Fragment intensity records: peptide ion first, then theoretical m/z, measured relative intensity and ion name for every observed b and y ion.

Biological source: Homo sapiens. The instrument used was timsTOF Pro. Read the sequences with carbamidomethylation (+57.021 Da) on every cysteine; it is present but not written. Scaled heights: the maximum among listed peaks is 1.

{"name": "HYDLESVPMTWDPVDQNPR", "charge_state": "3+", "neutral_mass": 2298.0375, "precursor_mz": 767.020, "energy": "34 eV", "mz": [272.172, 301.130, 386.215, 413.214, 422.695, 470.728, 471.222, 514.273, 529.241, 563.767, 587.266, 629.300, 658.283, 680.306, 728.338, 728.369, 745.315, 825.421, 844.384, 940.448, 941.436, 942.451, 1072.477, 1126.528, 1173.525, 1474.631], "rel": [0.79, 0.67, 0.78, 0.84, 0.67, 1.00, 0.98, 0.81, 0.43, 0.47, 0.68, 0.72, 0.53, 0.75, 0.64, 0.07, 0.53, 0.64, 0.69, 0.66, 0.22, 0.51, 0.22, 0.22, 0.29, 0.68], "assignment": ["y2", "b2", "y3", "y7++", "b7++", "y8++", "b8++", "y4", "b4", "y9++", "b10++", "y5", "b5", "b11++", "y12++", "y6", "b6", "y7", "b7", "y8", "b8", "y16++", "b9", "y9", "b10", "b12"]}

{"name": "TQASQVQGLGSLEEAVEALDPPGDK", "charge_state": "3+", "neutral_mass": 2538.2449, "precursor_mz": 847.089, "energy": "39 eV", "mz": [371.193, 388.183, 406.711, 416.214, 513.267, 516.241, 615.310, 628.294, 741.378, 741.870, 743.368, 800.390, 812.415, 913.474, 941.457, 970.495, 1040.526, 1057.527, 1111.563, 1240.606, 1299.654], "rel": [0.45, 0.37, 1.00, 0.59, 0.68, 0.42, 0.49, 0.40, 0.27, 0.59, 0.45, 0.40, 0.45, 0.28, 0.19, 0.13, 0.15, 0.28, 0.27, 0.27, 0.27], "assignment": ["y7++", "b4", "y8++", "y4", "y5", "b5", "b6", "y6", "y7", "y14++", "b7", "b8", "y8", "b9", "y9", "b10", "y10", "b11", "y11", "y12", "b13"]}

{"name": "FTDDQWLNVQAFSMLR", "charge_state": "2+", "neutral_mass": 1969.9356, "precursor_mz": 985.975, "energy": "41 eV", "mz": [506.276, 607.236, 724.381, 793.315, 852.440, 906.399, 1065.551, 1119.510, 1178.635, 1318.606, 1364.714], "rel": [0.39, 0.50, 0.54, 0.79, 0.79, 0.08, 0.43, 0.37, 0.32, 0.21, 1.00], "assignment": ["y4", "b5", "y6", "b6", "y7", "b7", "y9", "b9", "y10", "b11", "y11"]}

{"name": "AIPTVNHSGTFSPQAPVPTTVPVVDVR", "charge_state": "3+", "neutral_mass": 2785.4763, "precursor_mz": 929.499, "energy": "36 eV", "mz": [541.814, 639.874, 675.393, 684.404, 754.878, 783.472, 787.949, 852.939, 884.520, 985.568, 1082.620, 1125.569, 1278.742, 1437.712], "rel": [0.66, 0.73, 1.00, 0.60, 0.53, 0.48, 0.66, 0.64, 0.30, 0.32, 0.45, 0.36, 0.64, 0.36], "assignment": ["y10++", "y12++", "y13++", "y6", "b15++", "y7", "y15++", "b17++", "y8", "y9", "y10", "b11", "y12", "b14"]}

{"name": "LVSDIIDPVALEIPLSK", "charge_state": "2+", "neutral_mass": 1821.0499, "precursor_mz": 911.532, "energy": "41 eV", "mz": [300.192, 415.219, 444.282, 528.303, 557.366, 641.387, 686.408, 756.414, 799.492, 853.467, 870.529, 1023.572, 1066.651, 1181.678, 1265.699, 1294.762], "rel": [0.74, 0.73, 0.58, 0.62, 1.00, 0.66, 0.48, 0.44, 0.86, 0.54, 0.68, 0.11, 0.72, 0.69, 0.25, 0.76], "assignment": ["b3", "b4", "y4", "b5", "y5", "b6", "y6", "b7", "y7", "b8", "y8", "b10", "y10", "y11", "b12", "y12"]}

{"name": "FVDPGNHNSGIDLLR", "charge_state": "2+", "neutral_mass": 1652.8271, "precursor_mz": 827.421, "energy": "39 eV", "mz": [516.245, 516.314, 629.398, 773.452, 887.495, 1138.596], "rel": [0.51, 0.75, 0.41, 1.00, 0.99, 0.42], "assignment": ["b5", "y4", "y5", "y7", "y8", "y10"]}

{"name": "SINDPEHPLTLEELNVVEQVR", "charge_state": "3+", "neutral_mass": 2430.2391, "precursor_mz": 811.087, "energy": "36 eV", "mz": [315.166, 315.682, 402.246, 430.193, 478.780, 531.289, 552.770, 630.357, 656.289, 673.833, 729.425, 738.354, 793.348, 794.896, 843.468, 851.918, 901.452, 950.986, 956.552, 1001.534, 1015.507, 1059.047, 1085.595, 1104.532, 1116.069, 1129.071, 1214.638, 1346.659, 1475.701, 1588.785], "rel": [0.16, 0.58, 0.37, 0.67, 0.37, 1.00, 0.43, 0.92, 0.33, 0.34, 0.19, 0.42, 0.23, 0.37, 0.44, 0.35, 0.38, 0.04, 0.26, 0.30, 0.55, 0.42, 0.12, 0.13, 0.45, 0.39, 0.25, 0.32, 0.10, 0.18], "assignment": ["b3", "y5++", "y3", "b4", "y8++", "y4", "b10++", "y5", "b6", "b12++", "y6", "b13++", "b7", "b14++", "y7", "b15++", "b16++", "b17++", "y8", "y17++", "b18++", "y18++", "y9", "b10", "y19++", "b20++", "y10", "b12", "b13", "b14"]}

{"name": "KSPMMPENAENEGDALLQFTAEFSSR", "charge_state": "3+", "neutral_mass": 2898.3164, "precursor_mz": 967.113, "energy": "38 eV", "mz": [349.183, 444.228, 496.251, 536.757, 575.268, 625.294, 649.841, 696.331, 797.379, 801.332, 857.874, 914.416, 915.406, 944.447, 986.443, 1051.980, 1072.506, 1102.504, 1163.035, 1185.590, 1229.529, 1342.602], "rel": [0.68, 1.00, 0.71, 0.89, 0.53, 0.63, 0.73, 0.42, 0.45, 0.52, 0.58, 0.38, 0.07, 0.14, 0.24, 0.64, 0.59, 0.41, 0.53, 0.24, 0.57, 0.41], "assignment": ["y3", "b4", "y4", "y9++", "b5", "y5", "y11++", "y6", "y7", "b15++", "b16++", "b17++", "b8", "y8", "b9", "b19++", "y9", "b20++", "y21++", "y10", "b11", "y24++"]}

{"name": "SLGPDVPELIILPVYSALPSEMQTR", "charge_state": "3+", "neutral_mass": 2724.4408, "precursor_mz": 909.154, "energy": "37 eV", "mz": [481.242, 535.266, 569.293, 739.869, 796.411, 848.393, 908.472, 961.477, 1021.556, 1032.514, 1079.085, 1119.546, 1134.641, 1247.725], "rel": [0.37, 1.00, 0.65, 0.66, 0.74, 0.60, 0.86, 0.43, 0.70, 0.10, 0.63, 0.60, 0.38, 0.10], "assignment": ["y8++", "y4", "b6", "y13++", "y14++", "y7", "b9", "y8", "b10", "y9", "y19++", "y10", "b11", "b12"]}

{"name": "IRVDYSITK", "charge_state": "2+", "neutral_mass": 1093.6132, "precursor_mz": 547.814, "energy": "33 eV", "mz": [484.288, 611.340, 647.351, 734.383, 825.435, 847.467, 948.515], "rel": [0.76, 0.61, 1.00, 0.72, 0.62, 0.64, 0.34], "assignment": ["b4", "y5", "b5", "b6", "y7", "b7", "b8"]}

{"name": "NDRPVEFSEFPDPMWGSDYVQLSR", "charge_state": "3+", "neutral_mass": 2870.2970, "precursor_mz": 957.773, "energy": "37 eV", "mz": [386.178, 429.709, 473.225, 503.294, 537.746, 582.299, 605.796, 611.280, 719.843, 765.425, 765.847, 825.883, 831.367, 858.410, 899.417, 924.406, 1024.506, 1074.485, 1080.988, 1185.013, 1210.585, 1221.553, 1433.633, 1553.705], "rel": [0.36, 0.34, 0.41, 0.18, 0.45, 0.28, 0.28, 0.03, 1.00, 0.17, 0.29, 0.13, 0.41, 0.12, 0.23, 0.22, 0.33, 0.21, 0.37, 0.25, 0.18, 0.17, 0.21, 0.28], "assignment": ["b3", "b7++", "b8++", "y4", "b9++", "b5", "y10++", "b10++", "y12++", "y6", "b13++", "y14++", "b14++", "b7", "y15++", "b15++", "y9", "b9", "y18++", "b20++", "y10", "b10", "b12", "y13"]}

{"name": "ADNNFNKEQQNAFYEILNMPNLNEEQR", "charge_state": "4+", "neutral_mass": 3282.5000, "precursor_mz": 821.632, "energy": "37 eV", "mz": [338.156, 432.220, 500.246, 561.263, 562.226, 565.767, 595.265, 675.306, 676.269, 687.805, 761.339, 788.390, 804.363, 842.871, 902.433, 907.392, 933.406, 955.459, 963.935, 999.485, 1061.465, 1143.018, 1244.569, 1303.566], "rel": [0.83, 0.27, 0.60, 0.35, 0.38, 1.00, 0.55, 0.16, 0.25, 0.26, 0.46, 0.48, 0.31, 0.40, 0.27, 0.88, 0.16, 0.27, 0.40, 0.63, 0.17, 0.17, 0.21, 0.07], "assignment": ["y5++", "y3", "y8++", "y4", "b5", "y9++", "b10++", "y5", "b6", "b12++", "b13++", "y6", "b7", "b14++", "y7", "b15++", "b8", "y15++", "b16++", "y8", "b9", "b19++", "y10", "b11"]}

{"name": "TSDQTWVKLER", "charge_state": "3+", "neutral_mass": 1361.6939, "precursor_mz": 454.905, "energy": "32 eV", "mz": [417.246, 432.173, 466.272, 545.341, 644.409, 830.488, 931.536, 1059.595], "rel": [0.64, 0.49, 0.59, 0.92, 0.29, 1.00, 0.55, 0.29], "assignment": ["y3", "b4", "y7++", "y4", "y5", "y6", "y7", "y8"]}

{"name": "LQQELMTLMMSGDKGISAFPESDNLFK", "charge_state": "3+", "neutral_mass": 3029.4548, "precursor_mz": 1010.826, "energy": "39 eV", "mz": [370.208, 475.235, 499.251, 612.335, 743.376, 776.904, 862.928, 888.938, 949.463, 967.973, 971.964, 1037.485, 1088.548, 1090.033, 1096.531, 1167.568, 1219.588], "rel": [0.99, 0.90, 0.74, 0.55, 0.54, 0.47, 0.98, 0.60, 0.65, 0.79, 0.18, 1.00, 0.44, 0.50, 0.25, 0.54, 0.58], "assignment": ["b3", "y8++", "b4", "b5", "b6", "y14++", "y16++", "b16++", "y8", "b18++", "y18++", "y19++", "b9", "b20++", "y9", "y10", "b10"]}